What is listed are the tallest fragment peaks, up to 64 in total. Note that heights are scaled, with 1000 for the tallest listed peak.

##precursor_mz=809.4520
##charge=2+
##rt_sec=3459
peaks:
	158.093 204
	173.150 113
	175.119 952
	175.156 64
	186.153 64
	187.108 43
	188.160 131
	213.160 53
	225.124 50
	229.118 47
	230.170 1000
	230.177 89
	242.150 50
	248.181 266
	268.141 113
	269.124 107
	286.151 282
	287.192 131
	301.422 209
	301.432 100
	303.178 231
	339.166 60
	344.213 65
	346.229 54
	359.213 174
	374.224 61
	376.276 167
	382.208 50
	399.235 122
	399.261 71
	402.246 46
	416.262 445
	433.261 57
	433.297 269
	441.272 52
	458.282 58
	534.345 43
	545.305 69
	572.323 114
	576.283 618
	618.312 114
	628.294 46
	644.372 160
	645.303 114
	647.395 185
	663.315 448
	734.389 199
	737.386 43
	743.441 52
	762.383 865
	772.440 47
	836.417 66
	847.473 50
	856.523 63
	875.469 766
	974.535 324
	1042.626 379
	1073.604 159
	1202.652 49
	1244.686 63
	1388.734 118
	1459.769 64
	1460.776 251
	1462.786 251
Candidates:
1. [+229.1629]-GSSDSVLVVELQR - firm, 99%
Modifications: a TMT 6/10/11-plex tag on the N-terminus; Molecular formula: C66[13C]4H121N18[15N]O24; Calculated mass: 1616.8936 Da; Mass error: -2.6 ppm; Explained intensity: 70%; Precursor neutral mass: 1616.889 Da; Residues the ladder does not order: S3-D4
Peak identities: y1-NH3 = 158.093 | y1 = 175.119 | internal-SV = 187.108 | internal-VL = 213.160 | internal-VE = 229.118 | tag ion = 230.170 | internal-LQ = 242.150 | y2-NH3 = 286.151 | b1 = 287.192 | y2 = 303.178 | a2 = 346.229 | b2 = 374.224 | y3-NH3 = 399.235 | internal-SVLV = 399.261 | y3 = 416.262 | a3 = 433.261 | internal-LVVE = 441.272 | y4 = 545.305 | b4 = 576.283 | y5 = 644.372 | b5-H2O = 645.303 | b5 = 663.315 | a6 = 734.389 | y6 = 743.441 | b6 = 762.383 | a7 = 847.473 | y7 = 856.523 | b7 = 875.469 | b8 = 974.535 | y9 = 1042.626 | b9 = 1073.604 | b10 = 1202.652 | y11 = 1244.686

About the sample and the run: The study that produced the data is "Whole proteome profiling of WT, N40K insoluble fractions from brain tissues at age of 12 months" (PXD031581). This sample is of Mus musculus origin. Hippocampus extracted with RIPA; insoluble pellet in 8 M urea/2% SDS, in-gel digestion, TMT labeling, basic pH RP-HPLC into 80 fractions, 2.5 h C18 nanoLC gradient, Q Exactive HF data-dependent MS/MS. Protein cleavage by trypsin. The mass spectrometer used was Q Exactive HF, with HCD as the fragmentation method.